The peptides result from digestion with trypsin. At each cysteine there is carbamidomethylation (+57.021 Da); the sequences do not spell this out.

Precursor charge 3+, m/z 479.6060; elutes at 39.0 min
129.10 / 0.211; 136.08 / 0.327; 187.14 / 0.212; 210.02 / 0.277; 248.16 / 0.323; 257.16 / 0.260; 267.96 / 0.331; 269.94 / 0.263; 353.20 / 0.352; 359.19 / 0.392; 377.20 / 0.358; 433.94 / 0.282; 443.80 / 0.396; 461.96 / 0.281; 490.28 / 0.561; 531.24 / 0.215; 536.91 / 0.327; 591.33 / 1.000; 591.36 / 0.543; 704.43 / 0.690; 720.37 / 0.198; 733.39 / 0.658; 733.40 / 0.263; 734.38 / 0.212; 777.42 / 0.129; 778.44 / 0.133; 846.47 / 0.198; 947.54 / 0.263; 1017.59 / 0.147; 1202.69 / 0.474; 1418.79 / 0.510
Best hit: YAGKEALITLETK (0.99)
Modifications: none
Cleavages seen: 7 of 12
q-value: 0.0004
Precursor neutral mass: 1435.796 Da
Assigned peaks:
591.33  y5
704.43  y6
733.39  b7
490.28  y4
1202.69  y11
359.19  y3-H2O
377.20  y3
136.08  immonium Y
248.16  y2
257.16  int AGK
531.24  b5-H2O
846.47  b8
1017.59  y9